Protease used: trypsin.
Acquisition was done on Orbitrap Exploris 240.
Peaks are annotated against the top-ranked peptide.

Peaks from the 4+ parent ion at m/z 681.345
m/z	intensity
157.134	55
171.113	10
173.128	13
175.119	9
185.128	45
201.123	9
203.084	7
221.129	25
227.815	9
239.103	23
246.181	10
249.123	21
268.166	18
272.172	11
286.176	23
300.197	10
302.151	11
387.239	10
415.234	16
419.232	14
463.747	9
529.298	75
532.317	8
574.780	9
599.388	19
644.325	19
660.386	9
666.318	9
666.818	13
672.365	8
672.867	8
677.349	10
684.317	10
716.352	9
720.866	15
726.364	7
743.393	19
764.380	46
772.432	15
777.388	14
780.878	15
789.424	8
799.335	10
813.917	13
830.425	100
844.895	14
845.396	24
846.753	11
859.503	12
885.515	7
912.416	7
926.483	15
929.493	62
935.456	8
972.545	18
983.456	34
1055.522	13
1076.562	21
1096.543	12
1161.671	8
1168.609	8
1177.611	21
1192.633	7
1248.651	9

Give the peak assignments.
y1 +R 175.119
y2 +P 272.172
y5 +QIF 660.386
y6 +E 789.424
y7 +H 926.483
y7++ 463.747
y8 +E 1055.522
y9 +L 1168.609
y11++ +GQ 677.349
y12++ +S 720.866
y13++ +S 764.380
y14++ +V 813.917
y19+++ 726.364
y22+++ +VFD 846.753
b2 +AI 185.128
b9 983.456
b10 +I 1096.543
b11-H2O 1177.611
a2 157.134

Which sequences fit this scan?
AIVFDHDGQIVSSGQLEHEQIFPR - 99%